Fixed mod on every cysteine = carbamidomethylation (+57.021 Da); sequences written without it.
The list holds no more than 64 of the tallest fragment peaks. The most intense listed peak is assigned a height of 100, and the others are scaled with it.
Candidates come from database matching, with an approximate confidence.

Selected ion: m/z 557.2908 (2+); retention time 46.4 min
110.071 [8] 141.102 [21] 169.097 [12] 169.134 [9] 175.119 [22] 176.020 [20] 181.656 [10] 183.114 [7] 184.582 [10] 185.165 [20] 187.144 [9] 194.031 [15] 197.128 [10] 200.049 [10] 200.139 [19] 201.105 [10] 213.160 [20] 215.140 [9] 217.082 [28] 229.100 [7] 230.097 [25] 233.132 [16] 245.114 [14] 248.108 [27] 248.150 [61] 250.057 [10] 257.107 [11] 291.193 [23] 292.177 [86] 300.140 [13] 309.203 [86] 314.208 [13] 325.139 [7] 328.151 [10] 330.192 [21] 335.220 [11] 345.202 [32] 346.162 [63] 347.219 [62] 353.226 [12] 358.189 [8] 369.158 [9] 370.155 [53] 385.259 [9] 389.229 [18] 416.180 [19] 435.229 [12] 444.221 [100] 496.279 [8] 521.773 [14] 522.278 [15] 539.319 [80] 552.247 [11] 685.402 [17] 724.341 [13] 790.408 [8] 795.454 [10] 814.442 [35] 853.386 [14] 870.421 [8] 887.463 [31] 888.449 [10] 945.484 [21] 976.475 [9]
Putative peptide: APMEQATPLR
Posterior probability: 90%
Modified residues: none | Elemental formula: C47H80N14O15S | Theoretical neutral mass: 1112.5648 Da | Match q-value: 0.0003 | Source protein: Uncharacterized oxidoreductase Rv0927c (Rv0927c, P9WGQ5) | Taxon: Mycobacterium tuberculosis
Assigned peaks: 141.10 a2, 169.10 b2, 175.12 y1, 300.14 b3, 385.26 y3, 521.77 y9^2, 522.28 y9^2+i, 685.40 y6, 814.44 y7, 945.48 y8

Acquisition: Source species: Mycobacterium tuberculosis H37Rv. The sample was digested using trypsin. Instrument: Orbitrap Eclipse.